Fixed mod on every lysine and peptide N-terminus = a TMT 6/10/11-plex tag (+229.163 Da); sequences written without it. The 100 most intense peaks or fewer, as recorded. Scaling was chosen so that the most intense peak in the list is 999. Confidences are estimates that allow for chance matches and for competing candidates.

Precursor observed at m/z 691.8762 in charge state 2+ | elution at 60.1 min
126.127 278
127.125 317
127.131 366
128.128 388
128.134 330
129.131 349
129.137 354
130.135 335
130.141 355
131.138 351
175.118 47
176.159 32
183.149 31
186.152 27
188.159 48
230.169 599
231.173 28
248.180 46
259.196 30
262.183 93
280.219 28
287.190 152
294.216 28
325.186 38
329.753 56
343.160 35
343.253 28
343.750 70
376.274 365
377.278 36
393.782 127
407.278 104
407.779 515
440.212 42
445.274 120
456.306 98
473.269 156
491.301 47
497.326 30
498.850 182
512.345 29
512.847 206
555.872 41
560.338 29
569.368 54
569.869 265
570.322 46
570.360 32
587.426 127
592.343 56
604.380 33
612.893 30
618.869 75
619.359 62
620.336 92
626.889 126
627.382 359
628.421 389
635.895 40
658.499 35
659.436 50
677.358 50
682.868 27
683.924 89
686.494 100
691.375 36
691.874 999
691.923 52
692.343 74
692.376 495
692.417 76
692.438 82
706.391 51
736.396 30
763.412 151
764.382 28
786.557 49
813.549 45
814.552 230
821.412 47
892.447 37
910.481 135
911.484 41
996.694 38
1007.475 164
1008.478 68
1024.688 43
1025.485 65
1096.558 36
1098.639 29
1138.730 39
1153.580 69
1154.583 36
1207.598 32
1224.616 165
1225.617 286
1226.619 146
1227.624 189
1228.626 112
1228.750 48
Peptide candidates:
1) GWFGSGADK - 0.99
Formula: C58[13C]8H97N13[15N]2O17
Share of listed intensity explained: 56%
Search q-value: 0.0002
Protein: Hsc70Cb, isoform G (Hsp110, M9MSL3)
Species: Drosophila melanogaster
Order not fixed by the main ion series: none
Annotation: reporter at 126.127; reporter at 127.125; reporter at 127.131; reporter at 128.128; reporter at 128.134; reporter at 129.131; reporter at 129.137; reporter at 130.135; reporter at 130.141; reporter at 131.138; intact tag at 230.169; intact tag 13C at 231.173; a1 at 259.196; b1 at 287.190; y1 at 376.274; y1 13C at 377.278; a2 at 445.274; b2 at 473.269; y2 at 491.301; a3 at 592.343; y4 at 619.359; b3 at 620.336; b4 at 677.358; precursor-H2O++ at 682.868; precursor++ at 691.874; precursor++ 13C at 692.376; y5 at 706.391; y6 at 763.412; b6 at 821.412; b7 at 892.447; y7 at 910.481; y7 13C at 911.484; b8 at 1007.475; b8 13C at 1008.478; y8 at 1096.558

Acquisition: This sample is of Drosophila melanogaster origin. Conditions of this sample: run type: fraction series; strain: w1118; material: thorax (skeletal muscle), male; mixed conditions: age 1 week and 8 weeks; fraction: 5. The digesting enzyme was trypsin. The peptide ions were fragmented by HCD; the mass spectrometer was Orbitrap Fusion.